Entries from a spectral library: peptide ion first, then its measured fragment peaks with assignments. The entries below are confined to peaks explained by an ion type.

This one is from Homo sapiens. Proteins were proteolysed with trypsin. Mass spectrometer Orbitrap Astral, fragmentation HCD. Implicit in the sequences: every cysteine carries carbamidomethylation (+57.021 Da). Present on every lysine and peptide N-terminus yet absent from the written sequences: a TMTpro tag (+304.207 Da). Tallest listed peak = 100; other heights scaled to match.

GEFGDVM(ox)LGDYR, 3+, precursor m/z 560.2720
-----
- 120.081:78% (immonium F)
- 136.076:19% (immonium Y)
- 157.108:6% (y_1-H2O)
- 158.091:6% (y_1-NH3)
- 175.118:22% (y_1)
- 205.096:15% (int FG)
- 320.122:11% (int FGD)
- 321.153:5% (y_2-NH3)
- 338.181:100% (y_2)
- 362.235:16% (b_1)
- 433.173:6% (int M(ox)LGD)
- 463.287:11% (a_2)
- 491.280:53% (b_2)
- 510.229:15% (y_4)
- 538.937:16% (parent-CH4SO 3+)
- 610.347:9% (a_3)
- 623.311:29% (y_5)
- 638.348:21% (b_3)
- 706.349:20% (y_6-CH4SO)
- 770.344:11% (y_6)
- 805.414:13% (y_7-CH4SO)
- 810.397:67% (b_5)
- 909.469:23% (b_6)
-----
Certainty: high